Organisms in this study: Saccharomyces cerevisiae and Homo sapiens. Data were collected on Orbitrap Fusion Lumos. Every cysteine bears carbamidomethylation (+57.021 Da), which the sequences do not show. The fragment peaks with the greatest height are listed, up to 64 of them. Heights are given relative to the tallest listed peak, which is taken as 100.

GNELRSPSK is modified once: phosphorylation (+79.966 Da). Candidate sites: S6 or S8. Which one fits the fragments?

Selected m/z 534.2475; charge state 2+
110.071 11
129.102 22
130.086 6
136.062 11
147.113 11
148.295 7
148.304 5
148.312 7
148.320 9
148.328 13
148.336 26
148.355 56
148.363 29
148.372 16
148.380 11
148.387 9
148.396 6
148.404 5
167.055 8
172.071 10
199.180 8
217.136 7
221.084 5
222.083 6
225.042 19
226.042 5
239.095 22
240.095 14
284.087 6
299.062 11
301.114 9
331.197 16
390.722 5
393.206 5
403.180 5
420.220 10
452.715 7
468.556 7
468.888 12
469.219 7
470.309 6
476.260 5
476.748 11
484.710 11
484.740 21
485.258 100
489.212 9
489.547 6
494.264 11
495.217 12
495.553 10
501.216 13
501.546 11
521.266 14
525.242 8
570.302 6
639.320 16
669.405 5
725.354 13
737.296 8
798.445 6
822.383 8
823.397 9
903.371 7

The modified residue is S6: GNELRS(+79.97)PSK. S6, not S8, is consistent with y3 at 331.197 and b6 at 737.296.

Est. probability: 0.98
Interpreted peaks: 485.258 prec-H3PO4++ | 129.102 y1-H2O | 639.320 b6-H3PO4 | 331.197 y3 | 147.113 y1 | 172.071 b2 | 823.397 b8-H3PO4 | 301.114 b3 | 525.242 prec-H2O++ | 737.296 b6 | 903.371 b8-H2O | 798.445 y7-H3PO4 | 284.087 b3-NH3 | 130.086 y1-NH3 | 570.302 b5 | 669.405 y6-H3PO4